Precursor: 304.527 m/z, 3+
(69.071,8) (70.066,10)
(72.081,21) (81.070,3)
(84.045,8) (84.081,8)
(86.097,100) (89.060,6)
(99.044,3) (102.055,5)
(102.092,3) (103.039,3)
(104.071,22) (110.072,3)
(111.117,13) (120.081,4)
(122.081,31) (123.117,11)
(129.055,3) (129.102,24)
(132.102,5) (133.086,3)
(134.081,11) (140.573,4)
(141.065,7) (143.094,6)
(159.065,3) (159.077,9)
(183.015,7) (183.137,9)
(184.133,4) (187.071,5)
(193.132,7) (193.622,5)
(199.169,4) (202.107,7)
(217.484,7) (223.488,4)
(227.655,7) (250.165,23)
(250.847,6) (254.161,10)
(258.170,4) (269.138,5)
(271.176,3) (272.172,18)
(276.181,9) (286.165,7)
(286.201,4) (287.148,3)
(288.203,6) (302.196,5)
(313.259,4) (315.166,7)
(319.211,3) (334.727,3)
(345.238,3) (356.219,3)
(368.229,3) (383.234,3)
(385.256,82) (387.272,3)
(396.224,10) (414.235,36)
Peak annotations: 132.10: y1 | 288.20: y2 | 385.26: y3 | 193.13: y3++ | 187.07: b2 | 315.17: b3 | 414.24: b4 | 271.18: y2-NH3 | 368.23: y3-NH3 | 396.22: b4-H2O | 159.08: a2 | 254.16: internal PR | 70.07: immonium P | 72.08: immonium V | 84.05: immonium E-H2O | 84.08: immonium K-NH3 | 86.10: immonium L/I | 102.06: immonium E
Peptide call: GEKVIPRL
ID confidence: 0.99
Modified residues: none | Formula: C41H74N12O11 | Calculated monoisotopic mass: 910.5600 Da | Bonds covered: 6 of 7 | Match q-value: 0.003 | Protein's organism: Homo sapiens | Precursor neutral mass: 910.559 Da | Order taken from the database: G1-E2

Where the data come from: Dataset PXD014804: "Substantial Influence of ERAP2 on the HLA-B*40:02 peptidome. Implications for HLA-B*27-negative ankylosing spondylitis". Derived from Homo sapiens. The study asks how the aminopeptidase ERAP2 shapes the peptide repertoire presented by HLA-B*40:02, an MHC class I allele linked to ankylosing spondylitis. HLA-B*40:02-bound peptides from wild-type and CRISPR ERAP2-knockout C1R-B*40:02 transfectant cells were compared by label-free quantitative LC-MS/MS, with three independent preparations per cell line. Conditions of this sample: strain: HMy2.C1R transfected with HLA-B*40:02; material: B lymphoblastoid cells; extract: HLA class I-bound peptides (W6/32 immunoaffinity, acid elution). Digestion protocol: none (no protease). Spectra were recorded on Q Exactive using HCD fragmentation.